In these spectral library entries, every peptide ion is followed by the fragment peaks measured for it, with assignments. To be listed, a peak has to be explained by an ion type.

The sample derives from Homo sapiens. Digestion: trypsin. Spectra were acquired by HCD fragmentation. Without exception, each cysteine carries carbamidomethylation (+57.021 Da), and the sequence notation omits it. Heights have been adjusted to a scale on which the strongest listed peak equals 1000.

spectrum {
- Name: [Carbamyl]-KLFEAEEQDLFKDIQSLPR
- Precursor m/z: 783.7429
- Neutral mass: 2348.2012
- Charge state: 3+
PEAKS
120.0810 (275) (F immonium)
172.1083 (128) (b1)
175.1191 (60) (y1)
233.1651 (108) (internal LF-CO)
255.1456 (92) (y2-NH3)
257.1975 (115) (a2)
261.1603 (70) (internal LF)
267.1820 (229) (b2-H2O)
268.1662 (92) (b2-NH3)
272.1721 (235) (y2)
276.1711 (70) (internal FK)
277.1190 (60) (internal FE)
285.1925 (271) (b2)
385.2567 (70) (y3)
390.2026 (53) (internal LFE)
404.2659 (48) (a3)
415.2349 (99) (b3-NH3)
432.2611 (105) (b3)
472.2888 (186) (y4)
478.7808 (194) (y8(2+))
544.2771 (78) (b4-NH3)
552.3152 (99) (y9(2+))
561.3054 (47) (b4)
600.3476 (311) (y5)
608.8573 (154) (y10(2+))
615.3137 (52) (b5-NH3)
666.3703 (58) (y11(2+))
713.4323 (304) (y6)
721.8889 (48) (y12-NH3(2+))
730.3998 (107) (y12(2+))
744.3610 (48) (b6-NH3)
778.0677 (1000) (prec-NH3(3+))
794.9218 (169) (y13(2+))
810.3852 (98) (b13-NH3(2+))
828.4598 (595) (y7)
850.4384 (47) (y14-H2O(2+))
850.9393 (54) (y14-H2O(2+)+i)
859.4440 (253) (y14(2+))
894.9620 (615) (y15(2+))
950.4779 (129) (y16-H2O(2+))
956.5539 (364) (y8)
959.4836 (579) (y16(2+))
1033.0176 (800) (y17(2+))
1089.5597 (382) (y18(2+))
1103.6234 (290) (y9)
1116.4866 (100) (b9-NH3)
1133.5139 (69) (b9)
1216.7074 (95) (y10)
1331.7333 (80) (y11)
}
Probability: 99%

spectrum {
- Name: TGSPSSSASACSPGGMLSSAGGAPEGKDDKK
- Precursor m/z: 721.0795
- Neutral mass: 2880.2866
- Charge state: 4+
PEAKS
129.1025 (150) (y1-H2O)
133.0433 (176) (C(cam) immonium)
155.0814 (41) (internal PG)
159.0764 (206) (b2)
228.0976 (82) (b3-H2O)
246.1096 (192) (b3)
248.0695 (78) (internal CS)
275.2082 (247) (y2)
343.1450 (41) (internal PGGM)
390.2357 (41) (y3)
456.2273 (38) (internal PGGML)
458.7384 (125) (y8(2+))
499.2144 (75) (b6-H2O)
551.2789 (97) (y11(2+))
601.2965 (735) (y19(3+))
630.3047 (259) (y13(2+))
657.2861 (93) (b8-H2O)
673.8304 (287) (y14(2+))
675.3012 (41) (b8)
730.3685 (133) (y15(2+))
744.3110 (124) (b9-H2O)
762.3276 (88) (b9)
815.3577 (96) (b10-H2O)
824.3948 (85) (y17(2+))
833.3626 (41) (b10)
852.9180 (302) (y18(2+))
879.3919 (40) (y28(3+))
892.4265 (39) (y19-H2O(2+))
901.4421 (1000) (y19(2+))
916.4713 (213) (y8)
944.9594 (250) (y20(2+))
1024.9706 (139) (y21(2+))
1062.4049 (46) (b12-H2O)
1080.4253 (39) (b12)
1101.5515 (78) (y11)
1259.6096 (38) (y13)
1346.6423 (40) (y14)
}
Probability: 99%

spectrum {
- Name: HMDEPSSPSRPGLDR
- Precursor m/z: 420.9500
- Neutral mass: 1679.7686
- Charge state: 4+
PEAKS
110.0728 (135) (H immonium)
157.0987 (33) (internal PS-CO)
167.0832 (35) (internal PS-H2O)
175.1208 (139) (y1)
185.0942 (25) (internal PS)
245.0793 (24) (internal DE)
269.1091 (100) (b2)
299.8383 (280) (y8(3+))
305.6208 (24) (b5(2+))
328.8483 (61) (y9(3+))
340.1327 (68) (b6-H2O(2+))
349.1369 (50) (b6(2+))
366.1276 (95) (b3-H2O)
383.6479 (55) (b7-H2O(2+))
384.1395 (132) (b3)
390.2106 (60) (y11(3+))
400.7278 (100) (y7(2+))
416.4509 (253) (prec-H2O(4+))
416.7018 (241) (prec-NH3(4+))
440.2475 (23) (y8-H2O(2+))
440.7421 (42) (y8-NH3(2+))
449.2536 (1000) (y8(2+))
485.1857 (23) (a4)
492.7701 (371) (y9(2+))
495.1718 (26) (b4-H2O)
513.1821 (570) (b4)
536.2874 (165) (y10(2+))
557.3105 (35) (y5)
575.8082 (12) (y11-H2O(2+))
584.8129 (22) (y11(2+))
679.2581 (125) (b6-H2O)
697.2717 (54) (b6)
}
Probability: 99%